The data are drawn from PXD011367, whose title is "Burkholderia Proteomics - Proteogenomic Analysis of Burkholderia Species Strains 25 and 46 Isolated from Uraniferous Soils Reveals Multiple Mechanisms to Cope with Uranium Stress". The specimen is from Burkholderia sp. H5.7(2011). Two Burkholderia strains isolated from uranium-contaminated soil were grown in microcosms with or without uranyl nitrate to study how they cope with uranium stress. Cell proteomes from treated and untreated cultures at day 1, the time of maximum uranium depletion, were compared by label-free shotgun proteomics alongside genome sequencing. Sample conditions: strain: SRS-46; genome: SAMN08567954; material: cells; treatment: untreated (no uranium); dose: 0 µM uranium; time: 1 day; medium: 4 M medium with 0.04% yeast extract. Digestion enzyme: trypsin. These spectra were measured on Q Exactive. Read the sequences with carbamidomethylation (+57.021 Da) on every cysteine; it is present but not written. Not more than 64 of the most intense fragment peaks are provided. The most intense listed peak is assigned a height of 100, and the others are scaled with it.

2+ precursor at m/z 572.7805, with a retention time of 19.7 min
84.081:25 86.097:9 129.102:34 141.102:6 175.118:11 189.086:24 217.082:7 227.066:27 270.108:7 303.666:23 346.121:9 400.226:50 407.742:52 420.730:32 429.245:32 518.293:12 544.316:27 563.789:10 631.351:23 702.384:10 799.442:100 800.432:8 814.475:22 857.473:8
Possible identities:
1) [Acetyl]-SDTPASPSGKR (99%)
Modified residues: acetylation on the N-terminus; Calculated monoisotopic mass: 1143.5520 Da; Explained intensity: 51%; Cleavages seen: 5 of 10; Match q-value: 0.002
Marked peaks:
84.081 25 immonium K-NH3
86.097 9 unknown
129.102 34 unknown
141.102 6 unknown
175.118 11 y1
189.086 24 unknown
217.082 7 a2
227.066 27 b2-H2O
270.108 7 unknown
303.666 23 unknown
346.121 9 b3
400.226 50 y8 2+
407.742 52 unknown
420.730 32 unknown
429.245 32 unknown
518.293 12 unknown
544.316 27 y5
563.789 10 unknown
631.351 23 y6
702.384 10 y7
799.442 100 y8
800.432 8 unknown
814.475 22 unknown
857.473 8 unknown